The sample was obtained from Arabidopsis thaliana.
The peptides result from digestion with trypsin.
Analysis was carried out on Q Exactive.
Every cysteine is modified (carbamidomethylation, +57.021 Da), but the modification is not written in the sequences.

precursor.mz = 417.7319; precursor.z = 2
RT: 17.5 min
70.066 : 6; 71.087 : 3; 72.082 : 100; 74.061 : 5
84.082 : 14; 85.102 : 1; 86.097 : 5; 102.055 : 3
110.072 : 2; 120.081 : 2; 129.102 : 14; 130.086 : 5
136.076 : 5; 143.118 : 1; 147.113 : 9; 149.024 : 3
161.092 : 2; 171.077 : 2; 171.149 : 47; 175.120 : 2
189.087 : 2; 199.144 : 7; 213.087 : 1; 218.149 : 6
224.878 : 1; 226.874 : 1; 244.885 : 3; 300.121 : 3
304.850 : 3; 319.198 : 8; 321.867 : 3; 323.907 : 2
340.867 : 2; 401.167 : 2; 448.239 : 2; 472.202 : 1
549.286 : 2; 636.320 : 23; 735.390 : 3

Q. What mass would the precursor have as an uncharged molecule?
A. That works out to 833.449 Da: (m/z − 1.00728) × 2.

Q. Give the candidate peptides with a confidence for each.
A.
1. VVSTETAK: 99%

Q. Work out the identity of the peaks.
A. 147.113 y_1, 218.149 y_2, 319.198 y_3, 448.239 y_4, 549.286 y_5, 636.320 y_6, 735.390 y_7, 199.144 b_2, 129.102 y_1-H2O, 130.086 y_1-NH3, 171.149 a_2, 161.092 int. ST-CO, 171.077 int. ST-H2O, 189.087 int. ST, 72.082 immonium V, 74.061 immonium T, 84.082 immonium K-NH3, 102.055 immonium E

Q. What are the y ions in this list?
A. y1, y2, y3, y4, y5, y6 and y7.

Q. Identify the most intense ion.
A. m/z 72.082, ion immonium V, the immonium ion of valine.